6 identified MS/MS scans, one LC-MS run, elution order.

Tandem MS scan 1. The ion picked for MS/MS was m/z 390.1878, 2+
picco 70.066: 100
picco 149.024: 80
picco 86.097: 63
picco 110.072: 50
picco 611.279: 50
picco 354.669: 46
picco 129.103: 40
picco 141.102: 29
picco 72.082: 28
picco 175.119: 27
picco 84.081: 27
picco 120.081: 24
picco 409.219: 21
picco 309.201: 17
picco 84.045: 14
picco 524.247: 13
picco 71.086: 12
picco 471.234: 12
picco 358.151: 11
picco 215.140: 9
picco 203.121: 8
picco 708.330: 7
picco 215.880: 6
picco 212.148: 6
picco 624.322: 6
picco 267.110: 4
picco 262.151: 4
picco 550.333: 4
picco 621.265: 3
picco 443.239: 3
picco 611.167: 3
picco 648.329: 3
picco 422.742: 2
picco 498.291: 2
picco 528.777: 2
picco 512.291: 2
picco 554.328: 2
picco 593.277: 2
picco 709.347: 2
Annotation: 175.119 y1 +R, 262.151 y2 +S, 409.219 y3 +F, 524.247 y4 +D, 611.279 y5 +S, 708.330 y6 +P, 354.669 y6++, 141.102 a2, 70.066 immonium P, 120.081 immonium F
Leading candidate: APSDFSR [confident, 99%]
Formula: C33H50N10O12
Error: +0.1 ppm
Protein match: Telomeric repeat-binding factor 1 (Terf1, P70371)

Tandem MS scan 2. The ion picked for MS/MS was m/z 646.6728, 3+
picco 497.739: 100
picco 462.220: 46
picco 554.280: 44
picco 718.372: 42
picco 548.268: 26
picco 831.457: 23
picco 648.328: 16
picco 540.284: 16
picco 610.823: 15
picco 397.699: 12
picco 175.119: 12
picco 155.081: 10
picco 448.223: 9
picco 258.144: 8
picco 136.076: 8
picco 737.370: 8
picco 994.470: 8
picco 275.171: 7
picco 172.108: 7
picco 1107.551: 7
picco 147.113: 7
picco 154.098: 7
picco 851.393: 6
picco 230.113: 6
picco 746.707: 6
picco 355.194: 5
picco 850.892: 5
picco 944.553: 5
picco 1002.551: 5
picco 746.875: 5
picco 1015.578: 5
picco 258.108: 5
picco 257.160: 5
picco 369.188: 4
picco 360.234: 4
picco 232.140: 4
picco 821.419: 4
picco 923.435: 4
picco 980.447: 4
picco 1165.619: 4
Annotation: 147.113 y1 +K, 275.171 y2 +Q, 548.268 y5 +GSE, 718.372 y7 +AV, 831.457 y8 +L, 1015.578 y10 +AL, 230.113 b2 +TQ, 737.370 b6, 369.188 b6++, 397.699 b7++ +G, 923.435 b8 +E, 462.220 b8++, 994.470 b9 +A, 497.739 b9++, 1107.551 b10 +L, 554.280 b10++, 610.823 b11++ +L, 257.160 y2-H2O, 258.144 y2-NH3, 258.108 internal EQ
Leading candidate: TQVRDHGEALLAVGSEQK [confident, 99%]
Formula: C81H136N26O29
Error: -0.0 ppm

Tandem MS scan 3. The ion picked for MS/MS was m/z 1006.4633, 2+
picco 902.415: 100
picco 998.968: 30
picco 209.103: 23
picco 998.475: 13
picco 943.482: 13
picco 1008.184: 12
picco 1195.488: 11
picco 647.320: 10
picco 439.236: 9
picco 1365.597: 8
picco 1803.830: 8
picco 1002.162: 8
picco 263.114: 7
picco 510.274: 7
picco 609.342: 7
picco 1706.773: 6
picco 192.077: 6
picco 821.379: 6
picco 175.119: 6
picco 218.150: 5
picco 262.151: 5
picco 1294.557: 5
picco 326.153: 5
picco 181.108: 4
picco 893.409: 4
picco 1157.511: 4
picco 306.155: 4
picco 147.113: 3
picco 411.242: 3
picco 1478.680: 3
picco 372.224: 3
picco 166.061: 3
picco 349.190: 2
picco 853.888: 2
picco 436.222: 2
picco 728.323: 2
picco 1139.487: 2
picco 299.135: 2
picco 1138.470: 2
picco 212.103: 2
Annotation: 147.113 y1 +K, 218.150 y2 +A, 349.190 y3 +M, 436.222 y4 +S, 647.320 y6 +PN, 821.379 y8 +SS, 1138.470 y11 +SDD, 1195.488 y12 +G, 1294.557 y13 +V, 1478.680 y15 +IA, 1706.773 y17 +PM, 853.888 y17++, 1803.830 y18 +P, 902.415 y18++, 209.103 b2 +AH, 306.155 b3 +P, 1365.597 b14, 893.409 y18-H2O++, 943.482 b10-H2O, 181.108 a2, 212.103 internal PN, 299.135 internal SPN, 326.153 internal PPM, 439.236 internal PPMI, 510.274 internal PPMIA, 609.342 internal PPMIAV
Leading candidate: AHPPMIAVGSDDSSPNSMAK [confident, 99%]
Formula: C83H134N24O30S2
Error: -0.9 ppm
Protein match: Nucleoporin SEH1 (Seh1l, Q8R2U0)

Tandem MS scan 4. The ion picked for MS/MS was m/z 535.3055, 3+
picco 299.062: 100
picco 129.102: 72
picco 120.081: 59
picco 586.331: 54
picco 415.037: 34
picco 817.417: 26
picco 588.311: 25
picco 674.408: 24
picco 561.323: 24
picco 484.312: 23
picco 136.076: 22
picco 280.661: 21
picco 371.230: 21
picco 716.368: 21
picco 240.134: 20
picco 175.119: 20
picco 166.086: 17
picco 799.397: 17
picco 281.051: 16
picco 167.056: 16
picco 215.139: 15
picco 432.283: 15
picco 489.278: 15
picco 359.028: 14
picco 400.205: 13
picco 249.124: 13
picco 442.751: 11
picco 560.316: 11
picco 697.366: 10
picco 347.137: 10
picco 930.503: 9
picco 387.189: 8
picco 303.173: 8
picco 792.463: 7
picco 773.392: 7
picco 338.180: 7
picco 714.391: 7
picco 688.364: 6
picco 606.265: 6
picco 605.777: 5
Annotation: 432.283 y4, 561.323 y5 +E, 674.408 y6 +L, 588.311 b6, 716.368 b7 +Q, 817.417 b8 +T, 930.503 b9 +L, 400.205 b8-H2O++, 560.316 a6, 371.230 internal LEK, 484.312 internal LLEK
Leading candidate: SSSRGIQTLLEKLTA [probable, 90%]
Formula: C68H122N20O24
Error: +0.4 ppm
Protein match: Pumilio homolog 3 (Pum3, Q8BKS9)

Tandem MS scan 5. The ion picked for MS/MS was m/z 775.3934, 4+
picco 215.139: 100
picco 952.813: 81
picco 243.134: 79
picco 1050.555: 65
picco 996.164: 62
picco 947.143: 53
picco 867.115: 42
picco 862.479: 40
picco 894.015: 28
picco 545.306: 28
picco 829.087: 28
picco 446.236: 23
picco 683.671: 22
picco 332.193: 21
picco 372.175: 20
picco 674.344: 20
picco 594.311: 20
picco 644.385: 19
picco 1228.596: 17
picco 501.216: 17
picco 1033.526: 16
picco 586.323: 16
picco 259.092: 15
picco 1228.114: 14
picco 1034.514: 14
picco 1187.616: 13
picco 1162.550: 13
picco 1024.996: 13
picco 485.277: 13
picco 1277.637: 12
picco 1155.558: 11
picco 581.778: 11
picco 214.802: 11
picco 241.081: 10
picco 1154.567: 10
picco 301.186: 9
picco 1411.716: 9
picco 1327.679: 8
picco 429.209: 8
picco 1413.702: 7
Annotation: 332.193 y3 +GQK, 446.236 y4 +N, 545.306 y5 +V, 862.479 y8 +AFV, 1050.555 y10 +ST, 1187.616 y11 +H, 594.311 y11++, 829.087 y21+++, 952.813 y24+++ +EEL, 243.134 b2 +LE, 372.175 b3 +E, 501.216 b4 +E, 485.277 b8++, 1024.996 b16++, 683.671 b16+++, 1154.567 b19++ +STA, 1228.114 b20++ +F, 1277.637 b21++ +V, 429.209 y4-NH3, 1033.526 y10-NH3, 215.139 a2, 241.081 internal EE-H2O, 259.092 internal EE
Leading candidate: LEEELKARIEQWEQEHSTAFVVNGQK [confident, 99%]
Formula: C136H212N38O45
Error: -0.8 ppm
Protein match: Protein regulator of cytokinesis 1 (Prc1, Q99K43)

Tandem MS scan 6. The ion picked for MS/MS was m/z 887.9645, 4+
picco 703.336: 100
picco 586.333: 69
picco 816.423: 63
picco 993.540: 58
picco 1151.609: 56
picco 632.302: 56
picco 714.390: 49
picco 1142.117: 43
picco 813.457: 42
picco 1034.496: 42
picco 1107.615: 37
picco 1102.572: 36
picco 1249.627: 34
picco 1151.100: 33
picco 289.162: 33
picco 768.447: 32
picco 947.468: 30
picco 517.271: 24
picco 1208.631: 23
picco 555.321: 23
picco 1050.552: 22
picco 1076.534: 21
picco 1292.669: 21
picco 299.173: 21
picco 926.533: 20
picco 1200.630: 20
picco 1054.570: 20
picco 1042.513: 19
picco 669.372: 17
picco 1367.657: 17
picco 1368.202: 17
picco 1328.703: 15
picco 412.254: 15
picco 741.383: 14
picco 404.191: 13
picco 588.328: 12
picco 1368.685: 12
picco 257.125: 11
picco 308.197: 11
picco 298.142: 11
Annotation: 289.162 y3 +GGR, 404.191 y4 +D, 517.271 y5 +L, 632.302 y6 +D, 703.336 y7 +A, 816.423 y8 +L, 947.468 y9 +M, 1034.496 y10 +S, 299.173 b3 +LQG, 412.254 b4 +L, 993.540 b19++, 1107.615 b21++ +ID, 1151.100 b22++ +S, 1142.117 b22-H2O++, 1292.669 b25-H2O++, 308.197 internal LPP, 1151.609 b22++ 13C
Leading candidate: LQGLPPDRGIIRPGSLDAEIDSLTSMLADLDGGR [probable, 90%]
Formula: C151H254N44O52S
Error: -0.4 ppm
Protein match: Thyroid receptor-interacting protein 6 (Trip6, Q9Z1Y4)

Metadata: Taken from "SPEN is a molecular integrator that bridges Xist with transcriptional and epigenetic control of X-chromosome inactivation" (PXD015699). The sample is from Mus musculus. The sample: material: nuclear extract; extract: GFP-trap immunoprecipitate. Digested with trypsin. Which instrument and fragmentation? Q Exactive HF-X and HCD.